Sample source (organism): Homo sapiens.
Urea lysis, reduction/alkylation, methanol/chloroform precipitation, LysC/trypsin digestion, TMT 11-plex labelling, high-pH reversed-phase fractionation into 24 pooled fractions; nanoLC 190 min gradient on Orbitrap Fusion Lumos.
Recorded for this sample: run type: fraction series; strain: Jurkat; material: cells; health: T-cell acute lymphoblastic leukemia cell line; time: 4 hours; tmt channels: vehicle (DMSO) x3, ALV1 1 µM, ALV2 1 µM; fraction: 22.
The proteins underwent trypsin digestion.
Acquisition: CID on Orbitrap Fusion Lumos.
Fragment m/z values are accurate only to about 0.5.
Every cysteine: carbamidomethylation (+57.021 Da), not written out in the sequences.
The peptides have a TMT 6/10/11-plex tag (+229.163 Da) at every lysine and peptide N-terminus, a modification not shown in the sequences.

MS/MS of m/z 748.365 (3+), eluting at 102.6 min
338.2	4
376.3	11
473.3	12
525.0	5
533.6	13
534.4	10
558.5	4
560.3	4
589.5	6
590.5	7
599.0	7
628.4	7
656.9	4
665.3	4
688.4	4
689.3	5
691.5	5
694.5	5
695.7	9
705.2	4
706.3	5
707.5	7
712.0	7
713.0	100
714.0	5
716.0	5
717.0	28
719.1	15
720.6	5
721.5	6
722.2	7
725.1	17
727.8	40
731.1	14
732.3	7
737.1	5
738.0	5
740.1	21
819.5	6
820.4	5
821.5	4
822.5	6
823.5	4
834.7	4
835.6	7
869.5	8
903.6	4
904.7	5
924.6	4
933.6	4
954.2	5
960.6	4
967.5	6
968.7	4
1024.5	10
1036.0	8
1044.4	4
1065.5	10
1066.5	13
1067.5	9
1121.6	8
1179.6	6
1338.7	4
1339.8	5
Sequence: ATGTFDNEIVM[Oxidation]MNHVYR (80%) or ATGTFDNEIVMM[Oxidation]NHVYR (10%)
The site of the modification is ambiguous.
Source protein: Microtubule-associated serine/threonine-protein kinase 3 (MAST3, O60307)
Location: 161-177
Protein's organism: Homo sapiens
Neutral mass: 2242.073 Da
Ions assigned, assuming the first:
b11^2	713.0
y8^2 or b8^2	533.6
y8 or b8	1065.5
b13^2	835.6
b5	707.5
y6	819.5
b6	822.5
b5-H2O	689.3
y5	688.4
b4	560.3
y2	338.2